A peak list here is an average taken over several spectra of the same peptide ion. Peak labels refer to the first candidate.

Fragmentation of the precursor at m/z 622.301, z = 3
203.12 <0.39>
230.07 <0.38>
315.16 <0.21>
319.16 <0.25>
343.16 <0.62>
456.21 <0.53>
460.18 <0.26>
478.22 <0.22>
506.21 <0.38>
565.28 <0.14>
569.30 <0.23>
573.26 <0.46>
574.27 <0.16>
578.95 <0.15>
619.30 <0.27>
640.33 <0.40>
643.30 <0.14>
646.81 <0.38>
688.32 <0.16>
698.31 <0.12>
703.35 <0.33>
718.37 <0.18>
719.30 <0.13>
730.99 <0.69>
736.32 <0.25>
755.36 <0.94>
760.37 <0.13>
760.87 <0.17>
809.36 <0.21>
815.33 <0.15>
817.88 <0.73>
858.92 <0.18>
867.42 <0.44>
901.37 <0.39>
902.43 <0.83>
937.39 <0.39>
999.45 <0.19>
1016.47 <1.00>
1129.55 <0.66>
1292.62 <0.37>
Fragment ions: y3 +GDK at 319.16 | y4 +H at 456.21 | y5 +L at 569.30 | y6 +A at 640.33 | y7 +D at 755.36 | y8 +F at 902.43 | y9 +N at 1016.47 | y10 +L at 1129.55 | y10(2+) at 565.28 | y11 +Y at 1292.62 | y11(2+) at 646.81 | y12(2+) +I at 703.35 | y13(2+) +N at 760.37 | y14(2+) +N[Deamidated] at 817.88 | y15(2+) +V at 867.42 | b4 at 460.18 | b5 +I at 573.26 | b6 +Y at 736.32 | y9-NH3 at 999.45 | y14-NH3(2+) at 809.36 | b6-NH3 at 719.30 | a2 at 203.12 | int(N[Deamidated]N) at 230.07 | int(N[Deamidated]NI) at 343.16 | int(N[Deamidated]NIY) at 506.21 | b5 iso1 at 574.27 | y13(2+) iso1 at 760.87
First choice: MVN[Deamidated]NIYLNFDALHGDK
Confidence: 0.70
Alternatives: MVNN[Deamidated]IYLNFDALHGDK - 0.30

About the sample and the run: This sample is of Zea mays origin. For these spectra the fragmentation method was CID.